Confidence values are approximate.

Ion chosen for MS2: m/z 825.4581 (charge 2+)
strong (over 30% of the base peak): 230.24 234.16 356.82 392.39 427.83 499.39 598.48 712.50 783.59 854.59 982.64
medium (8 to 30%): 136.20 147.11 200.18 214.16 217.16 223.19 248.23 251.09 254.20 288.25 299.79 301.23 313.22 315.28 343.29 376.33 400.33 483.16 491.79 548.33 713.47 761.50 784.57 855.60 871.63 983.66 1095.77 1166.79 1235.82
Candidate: [TMT6plex]-AVVVNAAQLASYSQ (confidence 0.99)
Modified residues: a TMT 6/10/11-plex tag on the N-terminus
Molecular formula: C70[13C]4H121N18[15N]O23
Calculated monoisotopic mass: 1648.8987 Da
Mass error: +1.8 ppm
Matched intensity: 59%
Backbone bonds with an ion: 12 of 13
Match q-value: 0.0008
Measured neutral mass: 1648.902 Da
Peptide ends: one end was not made by the enzyme
Marked peaks:
147.11 → y1
234.16 → y2
301.23 → b1
400.33 → b2
499.39 → b3
598.48 → b4
712.50 → b5
783.59 → b6
854.59 → b7
982.64 → b8
1095.77 → b9
1166.79 → b10
217.16 → y2-NH3
1235.82 → b11-H2O
136.20 → imm. Y
713.47 → b5 iso1
784.57 → b6 iso1
855.60 → b7 iso1
983.66 → b8 iso1

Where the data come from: This one is from Homo sapiens. Protease: trypsin. The fragmentation method was HCD, and the measurements were made on Orbitrap Fusion. Expect fragment mass errors of up to 0.5 m/z.